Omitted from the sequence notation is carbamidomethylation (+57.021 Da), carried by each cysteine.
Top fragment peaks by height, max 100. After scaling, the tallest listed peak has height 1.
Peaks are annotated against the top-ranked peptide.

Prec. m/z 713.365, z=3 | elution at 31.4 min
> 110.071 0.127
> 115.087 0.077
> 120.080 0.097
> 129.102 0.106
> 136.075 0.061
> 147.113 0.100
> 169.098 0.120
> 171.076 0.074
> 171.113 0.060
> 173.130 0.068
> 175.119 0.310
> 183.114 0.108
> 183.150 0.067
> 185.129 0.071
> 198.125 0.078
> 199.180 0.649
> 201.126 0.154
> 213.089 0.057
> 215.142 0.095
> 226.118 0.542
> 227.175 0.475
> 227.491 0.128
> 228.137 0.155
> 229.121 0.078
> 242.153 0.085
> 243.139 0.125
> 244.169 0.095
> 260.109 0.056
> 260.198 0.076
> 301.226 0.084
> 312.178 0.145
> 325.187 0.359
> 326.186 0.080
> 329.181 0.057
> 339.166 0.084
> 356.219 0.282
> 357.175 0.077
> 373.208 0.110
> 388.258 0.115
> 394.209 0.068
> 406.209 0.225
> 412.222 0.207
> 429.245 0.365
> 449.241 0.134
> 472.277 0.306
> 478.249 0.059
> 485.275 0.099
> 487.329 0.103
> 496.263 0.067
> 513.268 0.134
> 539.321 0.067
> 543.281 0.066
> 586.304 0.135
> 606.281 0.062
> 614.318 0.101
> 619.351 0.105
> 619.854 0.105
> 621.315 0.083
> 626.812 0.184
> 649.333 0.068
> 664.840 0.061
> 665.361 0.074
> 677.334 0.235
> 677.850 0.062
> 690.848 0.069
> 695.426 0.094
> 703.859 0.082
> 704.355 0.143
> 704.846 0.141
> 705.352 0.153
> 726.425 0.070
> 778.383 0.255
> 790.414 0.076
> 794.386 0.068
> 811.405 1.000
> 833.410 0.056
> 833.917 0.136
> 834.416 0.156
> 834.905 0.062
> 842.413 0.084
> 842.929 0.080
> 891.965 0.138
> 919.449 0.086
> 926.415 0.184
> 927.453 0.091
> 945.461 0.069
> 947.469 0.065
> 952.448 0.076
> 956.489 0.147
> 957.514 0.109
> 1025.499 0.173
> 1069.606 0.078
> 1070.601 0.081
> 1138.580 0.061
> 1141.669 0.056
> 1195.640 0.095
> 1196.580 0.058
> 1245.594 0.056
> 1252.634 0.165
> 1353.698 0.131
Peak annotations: 175.12 is y1, 312.18 is y2, 449.24 is y3, 586.30 is y4, 811.41 is y6, 406.21 is y6++, 1025.50 is y8, 1138.58 is y9, 1252.63 is y11, 626.81 is y11++, 1353.70 is y12, 677.33 is y12++, 778.38 is y14++, 842.41 is y15++, 227.18 is b2, 356.22 is b3, 794.39 is y6-NH3, 703.86 is y13-H2O++, 704.36 is y13-NH3++, 833.41 is y15-H2O++, 947.47 is y17-H2O++, 1195.64 is b12-NH3, 199.18 is a2, 329.18 is internal-TGGI, 339.17 is internal-EVQ-H2O, 357.18 is internal-EVQ, 110.07 is immonium H
First choice: LLEVQMATGGIVDPQHHHR 99%
PTMs: none; Monoisotopic mass: 2137.0851 Da; Share of listed intensity explained: 41%; Bonds covered: 13 of 18; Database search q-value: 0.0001; Protein: Epiplakin 1 (EPPK1, A0A3Q1LMV9); Taxon: Bos taurus; Order not shown by the fragments: M6-A7, V12-D13, P14-Q15

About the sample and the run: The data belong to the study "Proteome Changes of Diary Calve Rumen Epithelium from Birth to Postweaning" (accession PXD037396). Sample species: Bos taurus. The sample: strain: Holstein; material: rumen epithelium. Proteins were digested with trypsin. Fragmentation was carried out by HCD, with Q Exactive HF as the instrument.